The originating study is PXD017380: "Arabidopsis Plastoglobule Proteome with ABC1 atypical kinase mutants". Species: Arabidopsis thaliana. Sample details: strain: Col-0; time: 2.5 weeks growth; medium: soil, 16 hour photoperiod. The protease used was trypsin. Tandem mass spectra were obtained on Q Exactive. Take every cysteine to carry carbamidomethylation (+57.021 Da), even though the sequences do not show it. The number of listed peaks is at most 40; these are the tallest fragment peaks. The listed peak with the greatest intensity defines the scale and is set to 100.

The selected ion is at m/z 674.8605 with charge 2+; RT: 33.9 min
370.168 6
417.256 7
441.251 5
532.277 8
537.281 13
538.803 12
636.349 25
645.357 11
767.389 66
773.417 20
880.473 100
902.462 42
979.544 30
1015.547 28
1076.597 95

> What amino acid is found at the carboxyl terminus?
The residue is arginine (R).

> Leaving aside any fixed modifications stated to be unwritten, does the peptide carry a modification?
None.

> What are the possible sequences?
* ASNPVIMVQAYR - 0.99

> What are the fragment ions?
y(4) = 537.281, y(5) = 636.349, y(6) = 767.389, y(7) = 880.473, y(8) = 979.544, y(9) = 1076.597, y(9)^2+ = 538.803

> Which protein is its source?
4-hydroxy-3-methylbut-2-en-1-yl diphosphate synthase (ferredoxin), chloroplastic (ISPG, F4K0E8), residues 282 to 293; number of other genes with the same peptide: 2.

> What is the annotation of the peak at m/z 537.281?
The ion y(4) accounts for m/z 537.281: the last 4 residues (QAYR), charge 1+.